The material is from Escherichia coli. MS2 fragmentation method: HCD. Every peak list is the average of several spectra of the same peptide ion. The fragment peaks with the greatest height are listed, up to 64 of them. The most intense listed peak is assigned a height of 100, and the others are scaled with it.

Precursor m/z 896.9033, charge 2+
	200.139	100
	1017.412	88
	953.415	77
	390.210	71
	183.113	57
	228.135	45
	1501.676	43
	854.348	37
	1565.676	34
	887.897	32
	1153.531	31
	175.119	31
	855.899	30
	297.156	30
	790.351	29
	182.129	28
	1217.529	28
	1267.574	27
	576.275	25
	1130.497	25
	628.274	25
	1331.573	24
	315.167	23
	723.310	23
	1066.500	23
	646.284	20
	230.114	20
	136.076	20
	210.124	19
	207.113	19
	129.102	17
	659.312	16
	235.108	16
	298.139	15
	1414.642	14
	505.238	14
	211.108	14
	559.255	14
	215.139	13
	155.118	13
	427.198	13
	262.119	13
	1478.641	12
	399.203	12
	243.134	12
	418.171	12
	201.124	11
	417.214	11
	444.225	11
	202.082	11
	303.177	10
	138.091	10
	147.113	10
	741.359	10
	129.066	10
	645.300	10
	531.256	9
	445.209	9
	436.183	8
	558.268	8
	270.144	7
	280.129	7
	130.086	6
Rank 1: QVSFNSIYMM[Oxidation]ADSGAR - 95%
Elemental formula: C75H117N21O26S2; Calculated monoisotopic mass: 1791.7920 Da; Bonds covered: 13 of 15; Protein match: DNA-directed RNA polymerase subunit beta' (rpoC, P0A8T7); Location: 716-731; Organism: Escherichia coli; Stretches of unproven order: Q1-V2, G14-A15
Fragment assignments:
	200.139	100 "a2"
	1017.412	88 "y9"
	953.415	77 "y9-CH4SO"
	390.210	71 "y4"
	183.113	57 "internal SI-H2O"
	228.135	45 "b2"
	1501.676	43 "y14-CH4SO"
	854.348	37 "y8"
	1565.676	34 "y14"
	887.897	32 "parent-H2O(2+)"
	1153.531	31 "y11-CH4SO"
	175.119	31 "y1"
	855.899	30 "?"
	297.156	30 "b3-H2O"
	790.351	29 "y8-CH4SO"
	182.129	28 "?"
	1217.529	28 "b10"
	1267.574	27 "y12-CH4SO"
	576.275	25 "b5"
	1130.497	25 "y10"
	628.274	25 "?"
	1331.573	24 "y12"
	315.167	23 "b3"
	723.310	23 "y7"
	1066.500	23 "y10-CH4SO"
	646.284	20 "b6-NH3"
	230.114	20 "?"
	136.076	20 "immonium Y"
	210.124	19 "b2-H2O"
	207.113	19 "internal SF-CO"
	129.102	17 "?"
	659.312	16 "y7-CH4SO"
	235.108	16 "internal SF"
	298.139	15 "b3-NH3"
	1414.642	14 "y13-CH4SO"
	505.238	14 "y5"
	211.108	14 "b2-NH3"
	559.255	14 "b5-NH3"
	215.139	13 "?"
	155.118	13 "?"
	427.198	13 "?"
	262.119	13 "internal FN"
	1478.641	12 "y13"
	399.203	12 "?"
	243.134	12 "?"
	418.171	12 "?"
	201.124	11 "internal SI"
	417.214	11 "?"
	444.225	11 "b4-H2O"
	202.082	11 "internal NS"
	303.177	10 "y3"
	138.091	10 "?"
	147.113	10 "?"
	741.359	10 "?"
	129.066	10 "internal GA"
	645.300	10 "b6-H2O"
	531.256	9 "?"
	445.209	9 "b4-NH3"
	436.183	8 "internal SFNS"
	558.268	8 "b5-H2O"
	270.144	7 "?"
	280.129	7 "?"
	130.086	6 "?"